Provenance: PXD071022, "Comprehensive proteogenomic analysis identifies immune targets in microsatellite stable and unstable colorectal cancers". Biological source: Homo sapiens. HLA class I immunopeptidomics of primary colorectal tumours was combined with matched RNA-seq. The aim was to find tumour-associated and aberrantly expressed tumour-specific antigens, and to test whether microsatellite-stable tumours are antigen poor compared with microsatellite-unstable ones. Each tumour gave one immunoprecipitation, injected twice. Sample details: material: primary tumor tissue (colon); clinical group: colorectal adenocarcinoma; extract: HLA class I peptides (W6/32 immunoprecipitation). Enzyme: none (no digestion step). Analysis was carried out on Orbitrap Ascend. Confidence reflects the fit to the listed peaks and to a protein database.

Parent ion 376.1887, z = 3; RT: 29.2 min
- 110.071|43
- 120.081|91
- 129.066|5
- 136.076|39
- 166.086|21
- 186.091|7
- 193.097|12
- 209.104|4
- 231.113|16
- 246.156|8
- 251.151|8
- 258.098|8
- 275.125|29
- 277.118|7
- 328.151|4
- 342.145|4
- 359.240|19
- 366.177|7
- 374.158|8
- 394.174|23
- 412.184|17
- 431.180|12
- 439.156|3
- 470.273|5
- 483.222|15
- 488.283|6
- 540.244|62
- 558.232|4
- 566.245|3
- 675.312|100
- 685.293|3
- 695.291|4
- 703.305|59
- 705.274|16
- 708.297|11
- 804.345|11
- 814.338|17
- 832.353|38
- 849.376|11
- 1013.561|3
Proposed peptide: IHDADSEARI
ID confidence: 90%
Elemental formula: C46H75N15O18
Mass error: +2.5 ppm
Bonds covered: 4 of 9
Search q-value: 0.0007
Protein match: CLIP-associating protein 1 (CLASP1, Q7Z460)
Location: 495-504
Observed mass: 1125.544 Da
Order taken from the database: I1-H2, A4-S6, A8-I10
Annotated peaks: 110.071 is immonium H, 251.151 is b2, 359.240 is y3, 366.177 is b3, 470.273 is y4-H2O, 488.283 is y4
Further peaks fit a co-eluting peptide: HHHAGYEQF/3 at m/z 375.83, with 166.086 is y1, 275.125 is b2, 412.184 is b3, 483.222 is b4, 540.244 is b5, 703.305 is b6, 832.353 is b7